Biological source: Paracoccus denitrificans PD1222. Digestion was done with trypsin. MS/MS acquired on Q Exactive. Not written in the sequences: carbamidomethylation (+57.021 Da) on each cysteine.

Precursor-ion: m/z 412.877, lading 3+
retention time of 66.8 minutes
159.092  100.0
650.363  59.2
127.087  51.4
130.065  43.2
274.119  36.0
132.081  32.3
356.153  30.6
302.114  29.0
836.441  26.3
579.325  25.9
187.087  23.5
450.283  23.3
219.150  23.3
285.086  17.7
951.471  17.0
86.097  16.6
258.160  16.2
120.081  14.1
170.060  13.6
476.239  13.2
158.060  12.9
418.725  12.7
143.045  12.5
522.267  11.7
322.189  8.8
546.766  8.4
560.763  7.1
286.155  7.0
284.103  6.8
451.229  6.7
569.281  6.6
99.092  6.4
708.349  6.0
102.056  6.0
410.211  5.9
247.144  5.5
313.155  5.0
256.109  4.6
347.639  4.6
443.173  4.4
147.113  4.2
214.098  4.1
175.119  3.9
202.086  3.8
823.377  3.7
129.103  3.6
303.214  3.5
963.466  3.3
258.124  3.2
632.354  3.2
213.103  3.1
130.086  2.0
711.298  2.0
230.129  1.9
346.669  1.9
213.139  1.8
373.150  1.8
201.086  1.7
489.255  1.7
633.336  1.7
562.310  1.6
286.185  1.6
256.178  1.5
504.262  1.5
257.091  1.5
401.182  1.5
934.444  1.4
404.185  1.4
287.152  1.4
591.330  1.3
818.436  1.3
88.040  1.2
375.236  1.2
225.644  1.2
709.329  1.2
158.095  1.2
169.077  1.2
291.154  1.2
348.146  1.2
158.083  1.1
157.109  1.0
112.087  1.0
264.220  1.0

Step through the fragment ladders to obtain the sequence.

Precursor (3+) at m/z 412.877: neutral mass 1235.609 Da.

y series from the C-terminal end, starting value H2O + H+ (19.018):
y1 147.113: +128.095 = K
y2 303.214: +156.101 = R
y3 450.283: +147.069 = F
y4 579.325: +129.042 = E
y5 650.363: +71.038 = A
y6 836.441: +186.078 = W
y7 951.471: +115.030 = D
Intact peptide (MH+) less the final y ion: 285.15 = a gap that may be E + R, or V + W (this step gives no order)

In the b series, reading runs from the N-terminus and begins at a proton (1.007):
b2 286.155: +285.148 = a gap that may be E + R, or V + W (this step gives no order)
b3 401.182: +115.027 = D

From these steps alone: [285.148]DWAEFRK.

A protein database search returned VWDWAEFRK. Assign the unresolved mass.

The gap of 285.148 is VW, calculated 285.148.
The whole peptide comes to 1235.609 Da, against 1235.609 measured.

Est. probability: 99%
Marked peaks: 147.113 [y1] | 303.214 [y2] | 450.283 [y3] | 225.644 [y3++] | 579.325 [y4] | 650.363 [y5] | 836.441 [y6] | 418.725 [y6++] | 951.471 [y7] | 476.239 [y7++] | 569.281 [y8++] | 286.155 [b2] | 401.182 [b3] | 129.103 [y1-H2O] | 130.086 [y1-NH3] | 286.185 [y2-NH3] | 632.354 [y5-H2O] | 633.336 [y5-NH3] | 818.436 [y6-H2O] | 410.211 [y6-NH3++] | 934.444 [y7-NH3] | 560.763 [y8-NH3++] | 258.160 [a2] | 201.086 [int(AE)] | 230.129 [int(WA-CO)] | 258.124 [int(WA)] | 274.119 [int(WD-CO)] | 302.114 [int(WD)] | 373.150 [int(DWA)] | 88.040 [Imm-D] | 102.056 [Imm-E] | 112.087 [Imm-R-NH3] | 120.081 [Imm-F] | 159.092 [Imm-W]